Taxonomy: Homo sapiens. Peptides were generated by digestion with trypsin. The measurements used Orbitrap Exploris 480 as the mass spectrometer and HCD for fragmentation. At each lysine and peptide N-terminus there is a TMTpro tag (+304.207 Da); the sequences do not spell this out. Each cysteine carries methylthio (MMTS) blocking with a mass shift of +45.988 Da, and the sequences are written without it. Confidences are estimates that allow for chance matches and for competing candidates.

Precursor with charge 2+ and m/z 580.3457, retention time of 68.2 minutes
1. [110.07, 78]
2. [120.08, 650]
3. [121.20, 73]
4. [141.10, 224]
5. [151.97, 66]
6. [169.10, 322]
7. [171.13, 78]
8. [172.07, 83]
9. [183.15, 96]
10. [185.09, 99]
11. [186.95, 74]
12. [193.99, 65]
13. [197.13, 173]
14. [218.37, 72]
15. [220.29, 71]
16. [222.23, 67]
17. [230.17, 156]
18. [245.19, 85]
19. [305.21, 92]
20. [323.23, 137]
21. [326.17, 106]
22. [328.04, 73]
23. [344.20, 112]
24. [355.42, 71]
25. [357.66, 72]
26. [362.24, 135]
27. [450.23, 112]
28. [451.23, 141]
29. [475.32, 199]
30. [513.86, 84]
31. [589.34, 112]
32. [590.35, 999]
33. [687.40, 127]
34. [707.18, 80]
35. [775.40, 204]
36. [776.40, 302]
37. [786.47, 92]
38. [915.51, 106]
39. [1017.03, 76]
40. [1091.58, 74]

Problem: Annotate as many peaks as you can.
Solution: y2+ +IL 245.19, b1+ +G 362.24, b2+ +L 475.32, b3+ +D 590.35, b4+ +P 687.40, b5+ +V 786.47, b6+ +E 915.51, internal-LDP 326.17, intact tag 305.21

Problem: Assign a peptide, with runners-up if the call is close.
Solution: GLDPVEIL [confident, 99%]

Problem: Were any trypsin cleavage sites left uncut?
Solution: No.